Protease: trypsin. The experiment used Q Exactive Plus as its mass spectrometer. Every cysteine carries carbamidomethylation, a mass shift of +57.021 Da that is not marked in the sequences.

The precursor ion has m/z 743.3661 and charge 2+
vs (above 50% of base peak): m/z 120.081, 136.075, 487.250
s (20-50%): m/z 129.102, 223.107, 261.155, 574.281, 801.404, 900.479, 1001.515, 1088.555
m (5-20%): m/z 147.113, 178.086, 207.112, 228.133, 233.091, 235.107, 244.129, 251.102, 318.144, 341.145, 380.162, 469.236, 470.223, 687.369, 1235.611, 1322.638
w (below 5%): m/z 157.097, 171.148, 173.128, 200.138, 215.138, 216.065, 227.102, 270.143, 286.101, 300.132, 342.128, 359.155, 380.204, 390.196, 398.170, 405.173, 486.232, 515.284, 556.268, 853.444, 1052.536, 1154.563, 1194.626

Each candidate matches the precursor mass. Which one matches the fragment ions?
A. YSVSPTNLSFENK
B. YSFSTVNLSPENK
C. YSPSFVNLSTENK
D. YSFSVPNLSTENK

Answer: B, YSFSTVNLSPENK. Matched b and y ions by option: 6 for A, 13 for B, 6 for C and 9 for D.

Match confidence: high
Peak assignments:
- imm F, 120.081
- y1-H2O, 129.102
- imm Y, 136.075
- y1, 147.113
- NL-CO internal, 200.138
- SF-CO internal, 207.112
- a2, 223.107
- PE internal, 227.102
- NL internal, 228.133
- b2-H2O, 233.091
- SF internal, 235.107
- y2-NH3, 244.129
- b2, 251.102
- y2, 261.155
- PEN internal, 341.145
- b3-H2O, 380.162
- y3, 390.196
- b3, 398.170
- y4-H2O, 469.236
- y4-NH3, 470.223
- y4, 487.250
- y5-H2O, 556.268
- y5, 574.281
- y6, 687.369
- y7, 801.404
- y8, 900.479
- y9, 1001.515
- y10, 1088.555
- y11, 1235.611